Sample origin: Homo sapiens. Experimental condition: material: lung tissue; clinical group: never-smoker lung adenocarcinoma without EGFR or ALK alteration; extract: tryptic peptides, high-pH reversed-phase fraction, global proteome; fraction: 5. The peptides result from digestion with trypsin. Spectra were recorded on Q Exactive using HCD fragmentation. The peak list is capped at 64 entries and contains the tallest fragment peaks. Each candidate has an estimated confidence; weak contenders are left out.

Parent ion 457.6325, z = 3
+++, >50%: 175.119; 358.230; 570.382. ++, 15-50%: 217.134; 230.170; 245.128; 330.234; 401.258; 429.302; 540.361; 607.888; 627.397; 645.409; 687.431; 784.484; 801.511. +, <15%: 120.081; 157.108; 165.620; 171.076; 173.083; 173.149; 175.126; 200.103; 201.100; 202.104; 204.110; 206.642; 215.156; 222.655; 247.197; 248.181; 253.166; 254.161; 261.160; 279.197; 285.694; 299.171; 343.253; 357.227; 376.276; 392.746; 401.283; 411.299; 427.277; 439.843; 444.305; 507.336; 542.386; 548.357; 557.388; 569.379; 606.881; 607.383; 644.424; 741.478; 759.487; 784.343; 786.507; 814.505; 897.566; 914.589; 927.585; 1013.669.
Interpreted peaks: 175.119 y1, 444.305 y3, 222.655 y3²⁺, 557.388 y4, 279.197 y4²⁺, 801.511 y6, 401.258 y6²⁺, 914.589 y7, 1013.669 y8, 507.336 y8²⁺, 358.230 b1, 570.382 b3, 814.505 b5, 927.585 b6, 157.108 y1-H2O, 427.277 y3-NH3, 540.361 y4-NH3, 687.431 y5-NH3, 784.484 y6-NH3, 392.746 y6-NH3²⁺, 897.566 y7-NH3, 330.234 a1, 429.302 a2, 542.386 a3, 786.507 a5, 217.134 int PF-CO, 245.128 int PF, 261.160 int FL, 627.397 int PFLLR, 120.081 immonium F, 230.170 whole tag
Proposed peptides:
#1 (+229.16)-QVLPFLLRR	99%
Elemental formula: C62[13C]4H112N17[15N]O13; Monoisotopic mass: 1369.8761 Da; Precursor mass error: -0.3 ppm; Matched intensity: 73%; Backbone bonds with an ion: 6 of 8; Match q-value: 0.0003; From protein: TATA-binding protein-associated factor 172 (BTAF1, O14981); Residues: 1495-1503